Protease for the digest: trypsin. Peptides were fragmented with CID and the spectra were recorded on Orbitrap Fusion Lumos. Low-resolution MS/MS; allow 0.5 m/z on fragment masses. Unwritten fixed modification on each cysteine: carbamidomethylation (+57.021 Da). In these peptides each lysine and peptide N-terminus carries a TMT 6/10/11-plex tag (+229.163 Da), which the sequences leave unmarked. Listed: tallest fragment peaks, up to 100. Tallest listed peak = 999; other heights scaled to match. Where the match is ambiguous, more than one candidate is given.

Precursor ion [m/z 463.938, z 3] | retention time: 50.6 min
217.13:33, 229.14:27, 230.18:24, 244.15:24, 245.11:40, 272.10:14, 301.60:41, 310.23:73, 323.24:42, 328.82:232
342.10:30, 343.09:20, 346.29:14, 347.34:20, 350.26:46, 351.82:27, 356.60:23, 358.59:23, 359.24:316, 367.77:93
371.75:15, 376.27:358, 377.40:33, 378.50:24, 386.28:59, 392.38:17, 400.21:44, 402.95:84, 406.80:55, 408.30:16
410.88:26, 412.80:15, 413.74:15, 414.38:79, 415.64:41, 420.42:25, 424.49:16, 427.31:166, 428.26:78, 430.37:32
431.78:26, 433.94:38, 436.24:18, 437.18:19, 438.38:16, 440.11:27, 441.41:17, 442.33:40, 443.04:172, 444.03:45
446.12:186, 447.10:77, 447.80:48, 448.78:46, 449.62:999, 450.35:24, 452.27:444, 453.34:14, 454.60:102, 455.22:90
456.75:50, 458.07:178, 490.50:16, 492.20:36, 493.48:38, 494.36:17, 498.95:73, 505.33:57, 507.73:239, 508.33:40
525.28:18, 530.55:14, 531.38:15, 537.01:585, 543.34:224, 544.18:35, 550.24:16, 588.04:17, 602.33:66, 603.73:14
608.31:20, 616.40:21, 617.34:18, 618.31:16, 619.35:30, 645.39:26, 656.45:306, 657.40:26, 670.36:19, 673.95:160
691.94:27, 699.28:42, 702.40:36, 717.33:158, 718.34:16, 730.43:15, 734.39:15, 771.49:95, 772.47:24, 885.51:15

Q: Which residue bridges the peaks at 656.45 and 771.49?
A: The difference is 115.04, which corresponds to aspartate (D), residue mass 115.03.

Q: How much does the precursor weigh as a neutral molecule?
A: Computed: 1388.792 Da. Method: (m/z − 1.00728) × 3.

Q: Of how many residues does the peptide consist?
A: 8 residues.

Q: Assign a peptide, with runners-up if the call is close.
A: AELLDNEK
Assignment confidence: near certain

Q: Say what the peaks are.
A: b4(2+) = 328.82, y4(2+) = 367.77, y1 = 376.27, y1+i = 377.40, b2 = 430.37, b6(2+) = 443.04, prec-H2O(3+) = 458.07, y2 = 505.33, b7(2+) = 507.73, b3 = 543.34, b3+i = 544.18, y3 = 619.35, b4 = 656.45, b4+i = 657.40, y4-NH3 = 717.33, y4-NH3+i = 718.34, b5 = 771.49, b5+i = 772.47